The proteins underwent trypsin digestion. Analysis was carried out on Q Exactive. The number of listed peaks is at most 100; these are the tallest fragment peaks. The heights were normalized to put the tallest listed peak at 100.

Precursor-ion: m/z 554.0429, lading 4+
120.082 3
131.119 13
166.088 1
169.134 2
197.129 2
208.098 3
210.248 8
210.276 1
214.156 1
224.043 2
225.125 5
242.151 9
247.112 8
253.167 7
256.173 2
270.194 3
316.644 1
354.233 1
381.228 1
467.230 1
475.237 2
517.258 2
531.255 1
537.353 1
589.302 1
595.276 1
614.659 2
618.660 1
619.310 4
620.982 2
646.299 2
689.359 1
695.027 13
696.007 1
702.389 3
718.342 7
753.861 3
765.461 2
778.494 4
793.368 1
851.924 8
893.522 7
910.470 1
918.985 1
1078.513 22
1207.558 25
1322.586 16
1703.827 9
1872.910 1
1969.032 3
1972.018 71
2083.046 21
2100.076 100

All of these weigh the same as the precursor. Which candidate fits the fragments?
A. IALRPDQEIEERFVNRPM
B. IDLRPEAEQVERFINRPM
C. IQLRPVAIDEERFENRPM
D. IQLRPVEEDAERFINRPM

Choice C (IQLRPVAIDEERFENRPM). Totals of matched b and y ions: 4 for A, 3 for B, 17 for C and 9 for D.

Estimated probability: 0.99
Peak identities: y2 at 247.11 | y4 at 517.26 | y5 at 646.30 | y6 at 793.37 | y7(2+) at 475.24 | y8 at 1078.51 | y9 at 1207.56 | y10 at 1322.59 | y11(2+) at 718.34 | y12(2+) at 753.86 | y14(2+) at 851.92 | y16 at 1972.02 | y17 at 2100.08 | b2 at 242.15 | b4(2+) at 256.17 | b6(2+) at 354.23 | b7 at 778.49 | y8-NH3(2+) at 531.26 | y9-H2O(2+) at 595.28 | y17-NH3 at 2083.05 | b2-NH3 at 225.13 | b12-NH3(2+) at 702.39 | a2 at 214.16 | int PV-CO at 169.13 | int PV at 197.13 | int LR at 270.19 | imm. F at 120.08